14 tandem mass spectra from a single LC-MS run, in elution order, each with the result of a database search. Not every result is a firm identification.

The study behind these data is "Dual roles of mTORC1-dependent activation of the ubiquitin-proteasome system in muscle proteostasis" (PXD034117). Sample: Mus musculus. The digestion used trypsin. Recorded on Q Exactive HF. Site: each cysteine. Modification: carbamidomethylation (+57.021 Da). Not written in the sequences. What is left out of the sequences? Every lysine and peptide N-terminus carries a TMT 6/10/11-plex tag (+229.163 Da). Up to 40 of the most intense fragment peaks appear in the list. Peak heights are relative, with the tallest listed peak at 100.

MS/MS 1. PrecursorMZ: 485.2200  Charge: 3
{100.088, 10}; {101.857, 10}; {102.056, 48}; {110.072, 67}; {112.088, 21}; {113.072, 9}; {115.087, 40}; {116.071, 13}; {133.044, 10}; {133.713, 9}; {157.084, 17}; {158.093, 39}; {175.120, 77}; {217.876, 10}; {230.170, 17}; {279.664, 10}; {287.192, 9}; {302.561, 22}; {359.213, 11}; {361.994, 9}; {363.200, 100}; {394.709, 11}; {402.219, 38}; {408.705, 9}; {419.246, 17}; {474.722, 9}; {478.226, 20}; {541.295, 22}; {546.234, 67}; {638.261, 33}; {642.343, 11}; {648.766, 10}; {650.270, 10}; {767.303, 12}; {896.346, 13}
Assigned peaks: 175.120 y1, 363.200 y3, 478.226 y4, 767.303 y6, 896.346 y7, 158.093 y1-NH3, 102.056 imm. E, 112.088 imm. R-NH3, 133.044 imm. C(cam), 230.170 intact tag
Match: QEAECEDTSR
Conf.: 75%
Other possibilities: nothing close

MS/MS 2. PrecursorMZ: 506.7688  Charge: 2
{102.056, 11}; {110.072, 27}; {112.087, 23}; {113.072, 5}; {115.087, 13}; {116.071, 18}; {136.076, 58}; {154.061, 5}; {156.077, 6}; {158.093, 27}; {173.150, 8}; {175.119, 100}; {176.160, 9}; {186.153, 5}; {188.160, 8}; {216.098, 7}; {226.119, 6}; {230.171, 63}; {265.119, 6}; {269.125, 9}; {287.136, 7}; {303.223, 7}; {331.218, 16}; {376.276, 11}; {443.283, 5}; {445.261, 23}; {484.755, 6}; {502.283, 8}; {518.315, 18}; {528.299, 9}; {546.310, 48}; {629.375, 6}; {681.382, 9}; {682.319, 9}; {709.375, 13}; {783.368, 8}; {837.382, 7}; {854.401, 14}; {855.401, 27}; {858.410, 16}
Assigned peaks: none made
Match: no reliable match

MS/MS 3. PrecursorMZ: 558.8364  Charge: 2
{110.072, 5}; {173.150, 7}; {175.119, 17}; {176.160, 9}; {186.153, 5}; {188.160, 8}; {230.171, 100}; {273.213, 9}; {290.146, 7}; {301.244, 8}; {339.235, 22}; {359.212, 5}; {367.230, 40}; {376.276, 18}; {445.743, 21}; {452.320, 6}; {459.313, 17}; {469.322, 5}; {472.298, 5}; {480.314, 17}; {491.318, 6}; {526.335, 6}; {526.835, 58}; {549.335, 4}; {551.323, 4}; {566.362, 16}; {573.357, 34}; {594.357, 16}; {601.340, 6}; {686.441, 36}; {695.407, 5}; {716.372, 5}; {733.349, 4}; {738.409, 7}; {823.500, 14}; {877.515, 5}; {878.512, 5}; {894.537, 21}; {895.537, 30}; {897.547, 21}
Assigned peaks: none made
Match: no confident match

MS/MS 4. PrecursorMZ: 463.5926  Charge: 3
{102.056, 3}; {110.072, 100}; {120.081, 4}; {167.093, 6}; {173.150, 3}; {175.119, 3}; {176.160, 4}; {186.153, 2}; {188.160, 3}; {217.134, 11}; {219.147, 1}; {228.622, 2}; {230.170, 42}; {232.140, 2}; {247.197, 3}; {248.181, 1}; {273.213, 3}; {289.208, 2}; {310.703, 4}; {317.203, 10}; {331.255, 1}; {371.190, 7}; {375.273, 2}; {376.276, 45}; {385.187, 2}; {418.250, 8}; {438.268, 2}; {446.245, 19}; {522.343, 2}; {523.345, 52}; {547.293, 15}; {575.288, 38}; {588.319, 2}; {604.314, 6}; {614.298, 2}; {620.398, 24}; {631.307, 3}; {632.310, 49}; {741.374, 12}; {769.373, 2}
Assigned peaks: 376.276 y1, 523.345 y2, 620.398 y3, 310.703 y3++, 317.203 b1, 446.245 b2, 575.288 b3, 632.310 b4, 769.373 b5, 385.187 b5++, 614.298 b4-H2O, 289.208 a1, 418.250 a2, 547.293 a3, 604.314 a4, 741.374 a5, 102.056 imm. E, 110.072 imm. H, 120.081 imm. F, 230.170 intact tag
Match: SEEGHPFK
Conf.: 90%
Other possibilities: nothing close
Formula: C57[13C]8H99N13[15N]2O18
Monoisotopic mass: 1387.7502 Da
Mass error: +4.2 ppm
Explained intensity: 87%
Source protein: Reticulon-3 (Rtn3, Q9ES97)
Protein's organism: Mus musculus

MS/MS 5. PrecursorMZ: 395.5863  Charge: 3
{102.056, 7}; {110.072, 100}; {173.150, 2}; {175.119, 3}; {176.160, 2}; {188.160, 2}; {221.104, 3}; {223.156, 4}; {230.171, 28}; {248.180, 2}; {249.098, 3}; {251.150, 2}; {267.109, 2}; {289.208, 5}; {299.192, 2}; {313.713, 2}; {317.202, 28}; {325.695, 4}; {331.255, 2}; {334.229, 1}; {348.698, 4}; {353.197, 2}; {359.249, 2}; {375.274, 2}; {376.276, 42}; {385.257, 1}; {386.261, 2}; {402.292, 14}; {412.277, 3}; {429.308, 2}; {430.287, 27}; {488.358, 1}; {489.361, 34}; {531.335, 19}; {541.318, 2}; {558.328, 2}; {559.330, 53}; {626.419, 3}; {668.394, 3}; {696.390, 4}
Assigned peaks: none made
Match: no peptide assigned

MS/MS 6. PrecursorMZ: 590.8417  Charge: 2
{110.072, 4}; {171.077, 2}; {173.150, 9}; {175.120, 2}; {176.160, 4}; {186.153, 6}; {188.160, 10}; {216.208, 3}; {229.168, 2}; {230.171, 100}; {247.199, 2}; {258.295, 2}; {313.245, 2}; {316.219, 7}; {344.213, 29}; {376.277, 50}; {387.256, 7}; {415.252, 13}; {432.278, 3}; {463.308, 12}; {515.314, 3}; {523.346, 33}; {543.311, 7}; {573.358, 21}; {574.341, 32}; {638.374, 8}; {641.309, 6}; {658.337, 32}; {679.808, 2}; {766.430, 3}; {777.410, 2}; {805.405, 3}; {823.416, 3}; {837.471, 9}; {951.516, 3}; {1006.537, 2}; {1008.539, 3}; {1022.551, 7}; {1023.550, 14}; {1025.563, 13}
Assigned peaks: none made
Match: unknown

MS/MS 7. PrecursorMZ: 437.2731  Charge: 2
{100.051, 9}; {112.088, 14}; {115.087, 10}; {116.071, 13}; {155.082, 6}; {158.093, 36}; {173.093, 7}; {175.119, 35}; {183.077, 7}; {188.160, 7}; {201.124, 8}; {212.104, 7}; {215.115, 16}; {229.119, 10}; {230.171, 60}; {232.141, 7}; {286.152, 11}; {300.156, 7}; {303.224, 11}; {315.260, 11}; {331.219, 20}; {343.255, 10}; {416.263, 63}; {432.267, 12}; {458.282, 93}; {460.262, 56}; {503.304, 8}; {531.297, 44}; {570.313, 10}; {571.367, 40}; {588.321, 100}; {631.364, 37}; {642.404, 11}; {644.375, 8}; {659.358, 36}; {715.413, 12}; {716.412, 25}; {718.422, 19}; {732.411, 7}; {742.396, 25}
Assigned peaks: none made
Match: unidentified

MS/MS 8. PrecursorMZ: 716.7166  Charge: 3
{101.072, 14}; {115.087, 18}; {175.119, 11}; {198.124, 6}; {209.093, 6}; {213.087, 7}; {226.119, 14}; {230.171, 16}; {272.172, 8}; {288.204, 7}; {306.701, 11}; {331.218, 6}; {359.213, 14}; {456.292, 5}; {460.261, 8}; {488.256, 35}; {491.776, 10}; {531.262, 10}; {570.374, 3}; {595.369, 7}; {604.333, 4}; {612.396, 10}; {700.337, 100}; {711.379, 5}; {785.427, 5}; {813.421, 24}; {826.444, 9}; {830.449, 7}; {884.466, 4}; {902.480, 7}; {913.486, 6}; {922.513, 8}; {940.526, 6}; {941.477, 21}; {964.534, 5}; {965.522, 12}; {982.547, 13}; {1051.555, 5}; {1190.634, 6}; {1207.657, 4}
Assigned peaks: none made
Match: unknown

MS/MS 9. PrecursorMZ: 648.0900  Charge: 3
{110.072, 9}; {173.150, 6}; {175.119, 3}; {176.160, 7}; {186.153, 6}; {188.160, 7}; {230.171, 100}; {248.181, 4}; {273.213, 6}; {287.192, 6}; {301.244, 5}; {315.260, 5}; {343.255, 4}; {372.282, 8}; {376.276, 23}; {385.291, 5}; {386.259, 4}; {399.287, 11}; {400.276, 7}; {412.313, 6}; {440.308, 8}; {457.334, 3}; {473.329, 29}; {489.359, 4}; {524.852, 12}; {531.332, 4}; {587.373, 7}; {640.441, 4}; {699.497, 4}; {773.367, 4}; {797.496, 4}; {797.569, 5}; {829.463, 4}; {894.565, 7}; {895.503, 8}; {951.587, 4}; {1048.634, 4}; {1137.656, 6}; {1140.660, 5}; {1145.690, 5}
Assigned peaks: none made
Match: unassigned

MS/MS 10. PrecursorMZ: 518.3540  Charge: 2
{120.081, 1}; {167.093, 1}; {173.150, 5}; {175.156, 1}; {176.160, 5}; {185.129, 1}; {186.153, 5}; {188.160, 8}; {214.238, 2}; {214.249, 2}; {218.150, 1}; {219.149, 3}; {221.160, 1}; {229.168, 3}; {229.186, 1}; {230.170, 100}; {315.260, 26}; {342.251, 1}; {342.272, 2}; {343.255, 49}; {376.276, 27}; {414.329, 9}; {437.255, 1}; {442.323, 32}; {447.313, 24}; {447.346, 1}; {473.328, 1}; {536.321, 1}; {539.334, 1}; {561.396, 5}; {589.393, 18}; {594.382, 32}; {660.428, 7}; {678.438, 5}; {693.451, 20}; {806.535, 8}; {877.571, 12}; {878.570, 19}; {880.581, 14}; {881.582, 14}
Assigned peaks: none made
Match: none found

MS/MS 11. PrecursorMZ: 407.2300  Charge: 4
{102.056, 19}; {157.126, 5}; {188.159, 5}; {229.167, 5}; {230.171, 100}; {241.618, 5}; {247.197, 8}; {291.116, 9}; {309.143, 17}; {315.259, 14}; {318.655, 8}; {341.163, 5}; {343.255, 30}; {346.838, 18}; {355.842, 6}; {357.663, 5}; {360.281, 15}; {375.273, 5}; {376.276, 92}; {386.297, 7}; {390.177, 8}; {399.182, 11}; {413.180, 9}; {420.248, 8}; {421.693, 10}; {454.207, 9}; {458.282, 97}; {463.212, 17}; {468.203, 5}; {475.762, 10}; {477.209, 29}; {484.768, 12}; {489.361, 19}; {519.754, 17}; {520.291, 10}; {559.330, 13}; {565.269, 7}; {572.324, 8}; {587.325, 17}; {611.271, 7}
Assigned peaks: none made
Match: not identified

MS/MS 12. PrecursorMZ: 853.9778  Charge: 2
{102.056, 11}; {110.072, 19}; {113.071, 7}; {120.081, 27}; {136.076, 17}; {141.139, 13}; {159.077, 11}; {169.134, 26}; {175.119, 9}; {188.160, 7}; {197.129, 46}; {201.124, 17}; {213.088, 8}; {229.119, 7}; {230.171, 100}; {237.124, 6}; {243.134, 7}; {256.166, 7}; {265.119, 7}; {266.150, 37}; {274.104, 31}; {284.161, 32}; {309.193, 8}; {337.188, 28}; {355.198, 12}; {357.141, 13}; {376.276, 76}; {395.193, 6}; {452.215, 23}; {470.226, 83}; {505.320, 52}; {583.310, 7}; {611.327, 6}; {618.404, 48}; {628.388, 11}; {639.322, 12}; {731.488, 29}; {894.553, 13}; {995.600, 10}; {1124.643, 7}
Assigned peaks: none made
Match: unassigned

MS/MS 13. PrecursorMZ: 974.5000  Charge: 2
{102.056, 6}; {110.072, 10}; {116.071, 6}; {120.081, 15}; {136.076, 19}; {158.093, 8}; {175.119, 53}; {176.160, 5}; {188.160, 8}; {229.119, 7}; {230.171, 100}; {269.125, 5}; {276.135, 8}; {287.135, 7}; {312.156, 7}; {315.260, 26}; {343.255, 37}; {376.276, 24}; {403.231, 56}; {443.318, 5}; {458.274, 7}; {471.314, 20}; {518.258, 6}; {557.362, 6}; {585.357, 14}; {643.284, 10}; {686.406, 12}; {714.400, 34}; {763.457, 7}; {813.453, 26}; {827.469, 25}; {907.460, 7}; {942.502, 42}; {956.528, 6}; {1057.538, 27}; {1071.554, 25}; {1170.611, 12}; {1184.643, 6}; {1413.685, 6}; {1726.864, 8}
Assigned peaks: none made
Match: no confident match

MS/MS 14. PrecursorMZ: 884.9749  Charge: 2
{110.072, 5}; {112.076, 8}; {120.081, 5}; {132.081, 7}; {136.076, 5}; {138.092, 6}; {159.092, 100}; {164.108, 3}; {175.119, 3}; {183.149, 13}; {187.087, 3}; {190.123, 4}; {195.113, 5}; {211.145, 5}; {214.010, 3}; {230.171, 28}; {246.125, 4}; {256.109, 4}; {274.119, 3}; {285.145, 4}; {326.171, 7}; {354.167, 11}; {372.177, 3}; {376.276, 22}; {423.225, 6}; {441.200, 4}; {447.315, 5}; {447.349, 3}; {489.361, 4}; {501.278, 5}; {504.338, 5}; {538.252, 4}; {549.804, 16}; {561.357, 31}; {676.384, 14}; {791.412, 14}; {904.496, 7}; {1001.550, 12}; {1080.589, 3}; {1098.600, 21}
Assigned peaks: none made
Match: no confident match